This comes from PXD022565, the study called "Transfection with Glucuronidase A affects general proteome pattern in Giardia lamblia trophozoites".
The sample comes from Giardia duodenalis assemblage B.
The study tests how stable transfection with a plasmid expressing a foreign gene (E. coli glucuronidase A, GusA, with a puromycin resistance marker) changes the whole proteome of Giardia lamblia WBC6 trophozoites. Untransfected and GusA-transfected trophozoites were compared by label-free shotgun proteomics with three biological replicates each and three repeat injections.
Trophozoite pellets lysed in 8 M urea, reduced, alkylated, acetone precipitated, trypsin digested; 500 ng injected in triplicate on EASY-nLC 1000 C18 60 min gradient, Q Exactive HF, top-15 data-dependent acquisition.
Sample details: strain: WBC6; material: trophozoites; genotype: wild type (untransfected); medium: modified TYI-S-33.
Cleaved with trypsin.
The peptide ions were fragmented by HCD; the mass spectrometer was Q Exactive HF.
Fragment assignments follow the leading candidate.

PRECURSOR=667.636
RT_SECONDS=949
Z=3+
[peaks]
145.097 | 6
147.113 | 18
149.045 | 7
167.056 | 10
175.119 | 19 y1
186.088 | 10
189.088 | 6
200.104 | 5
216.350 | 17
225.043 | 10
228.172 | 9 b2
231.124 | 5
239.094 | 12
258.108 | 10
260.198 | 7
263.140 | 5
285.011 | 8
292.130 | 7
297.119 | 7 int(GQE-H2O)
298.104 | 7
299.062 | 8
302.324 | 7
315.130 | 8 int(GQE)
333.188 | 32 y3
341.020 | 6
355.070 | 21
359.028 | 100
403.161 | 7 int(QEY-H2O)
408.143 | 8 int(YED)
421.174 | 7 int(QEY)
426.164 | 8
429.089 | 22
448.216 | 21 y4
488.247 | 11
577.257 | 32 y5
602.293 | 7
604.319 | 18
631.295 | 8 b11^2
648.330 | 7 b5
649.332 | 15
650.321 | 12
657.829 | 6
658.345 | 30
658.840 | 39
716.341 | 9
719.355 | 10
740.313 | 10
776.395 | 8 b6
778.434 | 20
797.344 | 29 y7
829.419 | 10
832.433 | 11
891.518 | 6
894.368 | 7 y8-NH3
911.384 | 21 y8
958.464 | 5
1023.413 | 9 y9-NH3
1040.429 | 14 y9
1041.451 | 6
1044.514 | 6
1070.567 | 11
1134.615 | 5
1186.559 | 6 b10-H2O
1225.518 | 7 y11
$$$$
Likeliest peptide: VKQEYQGQENGYEDGTR (very strong, 99%)
PTMs: none
Matched intensity: 32%
Bond coverage: 11 of 16
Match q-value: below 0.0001
Neutral mass: 1999.886 Da